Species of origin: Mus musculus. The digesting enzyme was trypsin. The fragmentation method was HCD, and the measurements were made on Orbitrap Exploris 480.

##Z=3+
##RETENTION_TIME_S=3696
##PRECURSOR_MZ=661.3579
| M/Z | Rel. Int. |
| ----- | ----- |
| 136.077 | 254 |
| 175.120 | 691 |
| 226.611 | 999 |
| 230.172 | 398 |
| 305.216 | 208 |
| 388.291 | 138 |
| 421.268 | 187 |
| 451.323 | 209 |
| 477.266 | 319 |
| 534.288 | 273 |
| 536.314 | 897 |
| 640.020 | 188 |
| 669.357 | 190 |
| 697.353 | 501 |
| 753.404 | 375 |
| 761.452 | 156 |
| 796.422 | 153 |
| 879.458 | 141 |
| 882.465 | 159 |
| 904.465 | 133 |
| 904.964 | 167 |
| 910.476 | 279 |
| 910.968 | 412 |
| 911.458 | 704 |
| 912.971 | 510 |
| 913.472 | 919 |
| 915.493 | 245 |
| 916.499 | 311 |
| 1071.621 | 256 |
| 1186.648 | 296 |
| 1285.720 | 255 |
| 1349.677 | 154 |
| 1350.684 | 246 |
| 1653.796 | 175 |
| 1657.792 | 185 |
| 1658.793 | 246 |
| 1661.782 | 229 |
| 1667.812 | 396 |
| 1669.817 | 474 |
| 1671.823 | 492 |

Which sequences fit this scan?
[TMTpro]-GDGYVDTESK[TMTpro]FR
Chance of being right: 0.99
Next best: nothing close

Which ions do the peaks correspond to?
136.077	imm. Y
175.120	y1
305.216	tag ion
421.268	y4^2
477.266	b2
534.288	b3
536.314	y6^2
669.357	a4
697.353	b4
753.404	y10^2
796.422	b5
911.458	b6
1071.621	y6
1186.648	y7
1285.720	y8